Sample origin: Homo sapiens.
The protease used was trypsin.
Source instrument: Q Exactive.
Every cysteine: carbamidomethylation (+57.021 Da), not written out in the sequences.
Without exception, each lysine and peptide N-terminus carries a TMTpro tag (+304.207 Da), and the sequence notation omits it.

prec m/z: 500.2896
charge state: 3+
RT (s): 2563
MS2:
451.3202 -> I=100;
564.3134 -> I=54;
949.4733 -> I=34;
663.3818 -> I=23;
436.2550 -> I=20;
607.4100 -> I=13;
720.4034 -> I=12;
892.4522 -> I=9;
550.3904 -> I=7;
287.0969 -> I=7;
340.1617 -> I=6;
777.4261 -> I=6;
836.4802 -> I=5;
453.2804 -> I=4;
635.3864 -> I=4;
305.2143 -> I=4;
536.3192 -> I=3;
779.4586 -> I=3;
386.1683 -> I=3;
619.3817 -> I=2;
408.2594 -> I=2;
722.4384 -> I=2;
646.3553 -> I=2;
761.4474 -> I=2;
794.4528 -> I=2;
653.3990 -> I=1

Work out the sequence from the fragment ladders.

The neutral mass calculated from the precursor m/z 500.2896 and charge 3+ is 1497.847 Da.

Series: y; read from: C-terminus; start: water plus a proton (19.018):
y1 451.3202: +432.3024 = K(+304.21)
y2 550.3904: +99.0702 = V
y3 607.4100: +57.0196 = G
y4 722.4384: +115.0284 = D
y5 779.4586: +57.0202 = G
y6 836.4802: +57.0216 = G
Last y ion to whole peptide (MH+): 662.37 = a gap that this step does not resolve

Here is the b series, read from the N-terminus and starting from a proton (1.007):
b1 436.2550: +435.2477 = M with the terminal +304.21
b2 564.3134: +128.0584 = Q
b3 663.3818: +99.0684 = V
b4 720.4034: +57.0216 = G
b5 777.4261: +57.0227 = G
b6 892.4522: +115.0261 = D
b7 949.4733: +57.0211 = G
The gap from the last b ion to the whole peptide (MH+, less water) is 531.37, which corresponds to a gap consistent with K(+304.21) + V

The spectrum matches MQVGGDGVK, whose calculated mass is 1497.847 Da.

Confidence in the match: confident, 99%
Labelled peaks: 451.3202 y1, 550.3904 y2, 607.4100 y3, 722.4384 y4, 779.4586 y5, 836.4802 y6, 436.2550 b1, 564.3134 b2, 663.3818 b3, 720.4034 b4, 777.4261 b5, 892.4522 b6, 949.4733 b7, 761.4474 y5-H2O, 646.3553 b3-NH3, 408.2594 a1, 536.3192 a2, 635.3864 a3, 287.0969 int GGDG, 305.2143 whole tag